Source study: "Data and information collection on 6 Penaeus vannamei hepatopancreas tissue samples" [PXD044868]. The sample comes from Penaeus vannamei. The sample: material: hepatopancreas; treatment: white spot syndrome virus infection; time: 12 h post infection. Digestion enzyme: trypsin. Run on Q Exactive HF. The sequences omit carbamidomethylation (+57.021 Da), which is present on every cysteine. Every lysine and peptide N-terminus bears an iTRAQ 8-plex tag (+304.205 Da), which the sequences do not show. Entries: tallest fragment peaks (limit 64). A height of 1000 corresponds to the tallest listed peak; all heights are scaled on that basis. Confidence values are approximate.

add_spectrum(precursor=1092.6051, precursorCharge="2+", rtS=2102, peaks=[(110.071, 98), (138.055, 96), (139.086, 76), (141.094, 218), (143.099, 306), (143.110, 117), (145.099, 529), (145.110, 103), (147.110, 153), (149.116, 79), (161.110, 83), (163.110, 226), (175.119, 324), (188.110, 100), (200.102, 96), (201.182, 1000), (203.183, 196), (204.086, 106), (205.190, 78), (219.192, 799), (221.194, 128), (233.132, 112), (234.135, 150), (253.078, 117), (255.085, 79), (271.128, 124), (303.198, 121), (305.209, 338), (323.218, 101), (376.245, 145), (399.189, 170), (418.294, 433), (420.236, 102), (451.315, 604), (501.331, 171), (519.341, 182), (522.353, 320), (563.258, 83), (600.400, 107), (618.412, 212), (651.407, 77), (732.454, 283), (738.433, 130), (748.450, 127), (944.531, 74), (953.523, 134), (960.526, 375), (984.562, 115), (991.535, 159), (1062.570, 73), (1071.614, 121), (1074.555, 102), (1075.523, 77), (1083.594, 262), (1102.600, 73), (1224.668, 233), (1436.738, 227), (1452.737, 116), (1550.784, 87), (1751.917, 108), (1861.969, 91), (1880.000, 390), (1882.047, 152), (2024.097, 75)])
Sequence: LTVNP[+15.9949]DTGLSQSEAK, probability 70%; else something else, probability 30%
Precursor neutral mass: 2183.196 Da
Identified fragments:
- y1, 451.315
- b1, 418.294
- b6, 960.526
- intact tag, 305.209
- y2, 522.353
- b4, 732.454
- p-H2O^2+, 1083.594
- y9, 1224.668
- b3, 618.412
- b2, 519.341
- b2-H2O, 501.331
- y6, 953.523
- y4, 738.433
- y11, 1452.737
- b3-H2O, 600.400